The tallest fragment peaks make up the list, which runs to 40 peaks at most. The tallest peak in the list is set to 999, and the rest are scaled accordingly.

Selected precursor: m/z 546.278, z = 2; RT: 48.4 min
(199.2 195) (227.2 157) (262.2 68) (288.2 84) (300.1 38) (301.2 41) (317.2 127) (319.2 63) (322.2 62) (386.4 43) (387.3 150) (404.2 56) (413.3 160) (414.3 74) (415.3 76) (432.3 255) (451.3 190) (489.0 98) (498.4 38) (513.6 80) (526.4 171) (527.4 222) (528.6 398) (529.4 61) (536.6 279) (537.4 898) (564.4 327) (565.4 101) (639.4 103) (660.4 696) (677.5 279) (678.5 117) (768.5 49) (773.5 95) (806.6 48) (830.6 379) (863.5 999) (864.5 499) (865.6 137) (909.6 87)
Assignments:
317.2  y3 +AAR
660.4  y6 +DLD
773.5  y7 +I
387.3  y7(2+)
830.6  y8 +G
262.2  b2 +FN
319.2  b3 +G
527.4  y5-H2O
301.2  b3-H2O
529.4  b5-H2O
432.3  y4 or b4
537.4  parent-H2O(2+)
Proposed peptide: FNGIDLDAAR (almost certain, 99%)
Monoisotopic mass: 1090.5407 Da
Bond coverage: 4 of 9
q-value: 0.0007
Taxon: Butyrivibrio fibrisolvens
Observed mass: 1090.541 Da
Order not shown by the fragments: F1-N2, D5-D7, A8-R10

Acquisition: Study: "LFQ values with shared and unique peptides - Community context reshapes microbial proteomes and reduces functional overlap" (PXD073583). Conditions of this sample: medium: YCFA medium. Enzyme: trypsin. Fragmentation used: CID. Expect fragment mass errors of up to 0.5 m/z.